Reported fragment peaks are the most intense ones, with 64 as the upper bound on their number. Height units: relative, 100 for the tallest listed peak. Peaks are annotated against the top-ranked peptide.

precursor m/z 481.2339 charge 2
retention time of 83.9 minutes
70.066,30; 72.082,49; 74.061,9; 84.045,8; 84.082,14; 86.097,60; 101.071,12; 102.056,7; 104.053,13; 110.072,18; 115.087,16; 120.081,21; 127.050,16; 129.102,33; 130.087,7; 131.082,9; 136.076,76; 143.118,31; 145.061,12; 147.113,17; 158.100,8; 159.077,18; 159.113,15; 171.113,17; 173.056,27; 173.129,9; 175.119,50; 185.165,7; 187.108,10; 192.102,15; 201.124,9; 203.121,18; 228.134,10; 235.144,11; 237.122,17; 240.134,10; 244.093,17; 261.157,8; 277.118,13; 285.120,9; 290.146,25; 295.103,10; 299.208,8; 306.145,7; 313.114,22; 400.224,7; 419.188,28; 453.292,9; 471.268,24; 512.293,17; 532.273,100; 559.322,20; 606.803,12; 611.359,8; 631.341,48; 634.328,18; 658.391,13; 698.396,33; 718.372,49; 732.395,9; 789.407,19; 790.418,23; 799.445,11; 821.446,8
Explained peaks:
175.119,y1+
290.146,y2+
419.188,y3+
532.273,y4+
631.341,y5+
718.372,y6+
789.407,y7+
173.056,b2+
244.093,b3+
313.114,b4-H2O+
145.061,a2+
72.082,imm(V)
84.045,imm(E-H2O)
86.097,imm(L/I)
102.056,imm(E)
Possible sequences: {"GDASVLEDR": 0.99}
Calculated mass: 960.4512 Da; Intensity explained: 41%; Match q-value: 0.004; Observed mass: 960.453 Da; Residues whose order the peaks leave open: G1-D2

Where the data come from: Enzyme: trypsin. Fragmentation was carried out by HCD, with Q Exactive as the instrument.